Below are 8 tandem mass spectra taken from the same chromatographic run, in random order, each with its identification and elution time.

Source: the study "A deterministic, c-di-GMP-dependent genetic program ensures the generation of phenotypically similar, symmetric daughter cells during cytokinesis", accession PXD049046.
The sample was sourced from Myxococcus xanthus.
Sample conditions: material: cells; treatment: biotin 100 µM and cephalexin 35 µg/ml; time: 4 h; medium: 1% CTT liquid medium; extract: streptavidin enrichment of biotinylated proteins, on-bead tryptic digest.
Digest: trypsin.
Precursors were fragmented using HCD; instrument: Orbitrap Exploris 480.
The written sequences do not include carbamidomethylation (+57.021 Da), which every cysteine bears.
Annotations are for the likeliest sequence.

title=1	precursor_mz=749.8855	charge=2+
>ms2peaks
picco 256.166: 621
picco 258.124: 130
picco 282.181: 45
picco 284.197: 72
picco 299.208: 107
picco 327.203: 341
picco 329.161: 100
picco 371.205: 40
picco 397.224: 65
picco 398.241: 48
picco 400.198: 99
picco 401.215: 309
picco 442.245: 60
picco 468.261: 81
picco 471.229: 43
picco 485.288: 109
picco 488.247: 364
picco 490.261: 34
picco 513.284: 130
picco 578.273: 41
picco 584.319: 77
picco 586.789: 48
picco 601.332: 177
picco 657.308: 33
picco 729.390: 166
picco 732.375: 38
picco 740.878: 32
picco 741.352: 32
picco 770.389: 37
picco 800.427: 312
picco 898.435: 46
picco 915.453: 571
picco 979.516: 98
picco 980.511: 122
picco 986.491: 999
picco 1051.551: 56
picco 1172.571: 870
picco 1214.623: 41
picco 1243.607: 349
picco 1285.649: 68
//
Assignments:
  401.215 y3
  488.247 y4
  601.332 y5
  729.390 y6
  800.427 y7
  915.453 y8
  986.491 y9
  1172.571 y10
  586.789 y10++
  1243.607 y11
  256.166 b3
  327.203 b4
  513.284 b5
  584.319 b6
  770.389 b8
  898.435 b9
  578.273 y10-NH3++
  299.208 a4
  485.288 a5
  740.878 p-H2O++
  258.124 internal AW
  329.161 internal AWA
  371.205 internal LAW
  442.245 internal ALAW
Proposed peptides:
1. AALAWADAQLSPER (very strong)
tR = 24.9 min

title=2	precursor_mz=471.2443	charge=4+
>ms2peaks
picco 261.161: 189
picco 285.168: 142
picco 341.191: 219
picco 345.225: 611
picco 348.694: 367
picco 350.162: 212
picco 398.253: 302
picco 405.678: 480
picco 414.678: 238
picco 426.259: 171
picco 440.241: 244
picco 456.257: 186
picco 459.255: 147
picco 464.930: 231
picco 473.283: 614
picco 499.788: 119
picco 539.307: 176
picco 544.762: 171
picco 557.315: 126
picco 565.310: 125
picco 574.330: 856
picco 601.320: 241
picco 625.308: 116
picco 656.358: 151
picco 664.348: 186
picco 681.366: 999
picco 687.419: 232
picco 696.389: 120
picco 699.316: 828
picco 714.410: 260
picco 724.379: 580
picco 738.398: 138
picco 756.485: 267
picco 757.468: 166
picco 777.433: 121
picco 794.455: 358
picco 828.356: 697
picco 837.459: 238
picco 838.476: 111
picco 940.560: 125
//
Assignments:
  440.241 y3
  699.316 y6
  350.162 y6++
  828.356 y7
  414.678 y7++
  544.762 y9++
  285.168 b2
  398.253 b3
  681.366 b6
  341.191 b6++
  794.455 b7
  664.348 b12++
  405.678 y7-H2O++
  777.433 b7-NH3
  261.161 internal LF
Proposed peptides:
1. QRIPADLFLEGSDQHR (very strong)
Likely interfering peptide: VSFHGPVLTQLGR [z=3] - y3 345.225, y4 473.283, y5 574.330, b6 625.308, y6 687.419, b7 724.379, b8 837.459, y9 940.560
tR = 23.9 min

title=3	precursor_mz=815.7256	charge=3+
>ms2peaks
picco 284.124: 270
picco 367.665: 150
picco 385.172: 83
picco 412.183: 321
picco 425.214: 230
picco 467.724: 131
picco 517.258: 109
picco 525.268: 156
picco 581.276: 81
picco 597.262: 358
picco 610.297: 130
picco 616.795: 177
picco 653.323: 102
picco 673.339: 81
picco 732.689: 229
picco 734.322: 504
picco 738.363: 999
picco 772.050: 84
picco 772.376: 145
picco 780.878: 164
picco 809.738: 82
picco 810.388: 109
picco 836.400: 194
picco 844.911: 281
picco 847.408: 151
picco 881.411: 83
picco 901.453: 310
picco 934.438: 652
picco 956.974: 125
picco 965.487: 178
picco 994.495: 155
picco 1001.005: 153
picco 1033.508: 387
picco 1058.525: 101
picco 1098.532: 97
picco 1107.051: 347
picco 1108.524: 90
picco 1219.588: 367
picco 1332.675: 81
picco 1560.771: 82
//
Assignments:
  425.214 y3
  597.262 y5
  734.322 y6
  367.665 y6++
  847.408 y7
  934.438 y8
  467.724 y8++
  1033.508 y9
  517.258 y9++
  1219.588 y10
  610.297 y10++
  1332.675 y11
  1560.771 y13
  780.878 y13++
  844.911 y14++
  901.453 y15++
  965.487 y16++
  1001.005 y17++
  1058.525 y18++
  1107.051 y19++
  738.363 y19+++
  772.050 y20+++
  772.376 y13-NH3++
  836.400 y14-NH3++
  956.974 y16-NH3++
  1098.532 y19-NH3++
  284.124 internal PDA
  385.172 internal TPDA
  412.183 internal PDAQ
  525.268 internal PDAQL
  653.323 internal PDAQLQ
Proposed peptides:
1. MTPDAQLQNNLWVSLHGDSYR (very strong)
tR = 29.0 min

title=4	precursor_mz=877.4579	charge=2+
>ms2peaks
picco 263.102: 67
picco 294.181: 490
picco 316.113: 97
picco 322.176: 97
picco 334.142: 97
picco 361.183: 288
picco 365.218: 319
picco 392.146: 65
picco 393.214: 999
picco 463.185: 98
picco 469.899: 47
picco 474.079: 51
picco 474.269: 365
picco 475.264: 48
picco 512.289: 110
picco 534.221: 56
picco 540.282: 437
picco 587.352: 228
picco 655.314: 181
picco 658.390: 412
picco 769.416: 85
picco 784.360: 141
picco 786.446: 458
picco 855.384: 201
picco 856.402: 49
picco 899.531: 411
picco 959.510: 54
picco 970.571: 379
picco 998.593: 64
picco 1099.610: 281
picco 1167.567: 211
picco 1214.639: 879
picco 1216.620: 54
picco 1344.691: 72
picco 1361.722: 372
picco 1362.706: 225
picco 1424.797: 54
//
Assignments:
  361.183 y3
  474.269 y4
  587.352 y5
  658.390 y6
  786.446 y7
  899.531 y8
  970.571 y9
  1099.610 y10
  1214.639 y11
  1361.722 y12
  322.176 b3
  393.214 b4
  540.282 b5
  655.314 b6
  784.360 b7
  855.384 b8
  1167.567 b11
  769.416 y7-NH3
  1344.691 y12-NH3
  294.181 a3
  365.218 a4
  512.289 a5
  263.102 internal FD
  316.113 internal DEA
  334.142 internal AFD
  392.146 internal FDE
  463.185 internal AFDE
Proposed peptides:
1. [-17.0265]-QPLAFDEALQAIIDAR (very strong)
tR = 44.1 min

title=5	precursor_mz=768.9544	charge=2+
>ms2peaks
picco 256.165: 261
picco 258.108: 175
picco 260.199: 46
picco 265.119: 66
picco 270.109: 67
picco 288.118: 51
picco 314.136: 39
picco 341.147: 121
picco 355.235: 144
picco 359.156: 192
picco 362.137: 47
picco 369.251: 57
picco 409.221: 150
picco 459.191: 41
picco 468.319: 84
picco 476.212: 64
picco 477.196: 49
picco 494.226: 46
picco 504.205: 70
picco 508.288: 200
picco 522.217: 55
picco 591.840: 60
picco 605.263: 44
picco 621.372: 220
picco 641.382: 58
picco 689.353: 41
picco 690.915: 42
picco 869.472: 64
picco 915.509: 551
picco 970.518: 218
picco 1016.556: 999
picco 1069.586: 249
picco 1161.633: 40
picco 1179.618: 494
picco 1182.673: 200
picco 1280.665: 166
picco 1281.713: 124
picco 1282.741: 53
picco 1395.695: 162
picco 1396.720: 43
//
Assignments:
  260.199 y2
  869.472 y7
  970.518 y8
  1069.586 y9
  1182.673 y10
  591.840 y10++
  641.382 y11++
  690.915 y12++
  256.165 b3
  355.235 b4
  468.319 b5
Proposed peptides:
1. GVVVLVTTHLEELK (very strong)
Likely interfering peptide: AADTYTFFIVYAR [z=2] - b3 258.108, b4 359.156, y3 409.221, y4 508.288, b5 522.217, y5 621.372, y7 915.509, y8 1016.556, y9 1179.618, y10 1280.665, y11 1395.695
tR = 33.3 min

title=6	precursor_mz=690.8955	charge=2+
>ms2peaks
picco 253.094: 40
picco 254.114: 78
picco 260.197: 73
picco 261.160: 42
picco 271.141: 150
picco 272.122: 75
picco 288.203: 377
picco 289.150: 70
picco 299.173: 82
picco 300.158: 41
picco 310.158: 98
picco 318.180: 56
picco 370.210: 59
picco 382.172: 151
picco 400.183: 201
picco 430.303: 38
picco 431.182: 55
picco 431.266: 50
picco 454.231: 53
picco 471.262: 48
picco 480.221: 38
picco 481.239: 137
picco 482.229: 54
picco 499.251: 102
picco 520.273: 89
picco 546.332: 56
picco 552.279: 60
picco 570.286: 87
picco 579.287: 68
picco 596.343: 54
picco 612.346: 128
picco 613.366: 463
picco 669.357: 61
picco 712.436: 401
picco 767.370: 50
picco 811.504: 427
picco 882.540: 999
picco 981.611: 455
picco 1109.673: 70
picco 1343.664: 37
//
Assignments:
  288.203 y2
  613.366 y5
  712.436 y6
  811.504 y7
  882.540 y8
  981.611 y9
  1109.673 y10
  272.122 b3
  400.183 b4
  499.251 b5
  570.286 b6
  669.357 b7
  596.343 y5-NH3
  546.332 y10-H2O++
  254.114 b3-H2O
  382.172 b4-H2O
  481.239 b5-H2O
  482.229 b5-NH3
  552.279 b6-H2O
  271.141 internal AAQ
  299.173 internal AQV
  370.210 internal AAQV
Proposed peptides:
1. EAAQVAVVPLDLR (very strong)
tR = 26.6 min

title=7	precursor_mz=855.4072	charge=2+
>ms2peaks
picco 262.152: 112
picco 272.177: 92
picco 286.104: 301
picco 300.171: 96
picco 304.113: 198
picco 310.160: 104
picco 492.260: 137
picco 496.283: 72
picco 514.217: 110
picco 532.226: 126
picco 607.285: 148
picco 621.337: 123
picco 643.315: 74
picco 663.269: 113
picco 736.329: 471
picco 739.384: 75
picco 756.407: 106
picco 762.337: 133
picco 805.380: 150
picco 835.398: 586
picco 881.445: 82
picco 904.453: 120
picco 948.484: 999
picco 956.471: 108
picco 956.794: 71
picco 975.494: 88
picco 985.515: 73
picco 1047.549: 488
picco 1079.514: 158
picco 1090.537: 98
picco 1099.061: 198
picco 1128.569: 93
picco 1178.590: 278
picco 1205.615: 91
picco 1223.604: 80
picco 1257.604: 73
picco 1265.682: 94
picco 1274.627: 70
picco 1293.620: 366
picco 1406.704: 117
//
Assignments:
  262.152 y2
  492.260 y4
  607.285 y5
  736.329 y6
  835.398 y7
  948.484 y8
  1047.549 y9
  1178.590 y10
  1293.620 y11
  1406.704 y12
  304.113 b3
  532.226 b5
  663.269 b6
  762.337 b7
  286.104 b3-H2O
  514.217 b5-H2O
  956.471 b9-H2O
Proposed peptides:
1. SSELDMVLVEDMVSR (very strong)
tR = 35.4 min

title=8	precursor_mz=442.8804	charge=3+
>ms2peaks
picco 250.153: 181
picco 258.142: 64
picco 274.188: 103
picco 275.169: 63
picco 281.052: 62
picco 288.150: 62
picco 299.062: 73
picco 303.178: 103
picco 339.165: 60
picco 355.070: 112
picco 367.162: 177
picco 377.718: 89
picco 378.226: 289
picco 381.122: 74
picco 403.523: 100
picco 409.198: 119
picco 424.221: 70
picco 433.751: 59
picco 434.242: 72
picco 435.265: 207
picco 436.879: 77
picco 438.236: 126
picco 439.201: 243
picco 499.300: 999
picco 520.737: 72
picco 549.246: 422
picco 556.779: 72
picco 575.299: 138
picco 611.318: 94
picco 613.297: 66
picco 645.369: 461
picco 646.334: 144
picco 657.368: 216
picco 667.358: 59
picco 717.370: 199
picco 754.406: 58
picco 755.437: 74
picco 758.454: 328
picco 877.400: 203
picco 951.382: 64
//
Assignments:
  275.169 y2
  438.236 y3
  575.299 y4
  288.150 y4++
  646.334 y5
  717.370 y6
  877.400 y7
  439.201 y7++
  520.737 y8++
  549.246 y9++
  613.297 y10++
  409.198 y10+++
  258.142 y2-NH3
  436.879 p-H2O+++
  381.122 internal GYC
Proposed peptides:
1. TKGYCAAHYQK (very strong)
tR = 8.2 min